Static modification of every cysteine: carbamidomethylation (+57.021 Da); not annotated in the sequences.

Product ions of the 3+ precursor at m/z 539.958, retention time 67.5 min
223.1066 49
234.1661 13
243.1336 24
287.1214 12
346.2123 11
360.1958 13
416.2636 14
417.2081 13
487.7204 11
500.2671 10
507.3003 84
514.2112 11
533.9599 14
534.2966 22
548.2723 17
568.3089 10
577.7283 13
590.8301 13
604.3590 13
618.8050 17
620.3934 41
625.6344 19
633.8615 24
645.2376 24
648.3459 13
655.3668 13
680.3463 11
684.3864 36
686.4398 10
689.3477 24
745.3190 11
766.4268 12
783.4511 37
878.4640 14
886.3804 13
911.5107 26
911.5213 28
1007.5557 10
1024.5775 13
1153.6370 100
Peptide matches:
  SYTIEIQYIGFRK (prob. 0.99)
Modified residues: none | Chemical formula: C76H116N18O21 | Theoretical neutral mass: 1616.8562 Da | Backbone bonds with an ion: 8 of 12 | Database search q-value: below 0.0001 | Precursor neutral mass: 1616.852 Da | Order taken from the database: S1-Y2, G10-K13
Matched peaks: 223.11 is a2 | 243.13 is int. IE | 507.30 is y4 | 533.96 is precursor-18^3 | 534.30 is precursor-18^3+i | 568.31 is y9-18^2 | 620.39 is y5 | 633.86 is y10^2 | 684.39 is y11^2 | 689.35 is b6-18 | 766.43 is y6-17 | 783.45 is y6 | 911.51 is y7 | 1007.56 is y8-17 | 1024.58 is y8 | 1153.64 is y9

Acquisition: Species of origin: Flavobacterium johnsoniae. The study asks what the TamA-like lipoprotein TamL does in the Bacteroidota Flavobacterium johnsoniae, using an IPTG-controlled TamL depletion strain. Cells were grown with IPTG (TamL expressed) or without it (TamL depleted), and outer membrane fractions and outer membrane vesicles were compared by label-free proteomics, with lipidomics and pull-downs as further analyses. Experimental condition: medium: CYE medium. The protease used was trypsin. Instrument: timsTOF Pro.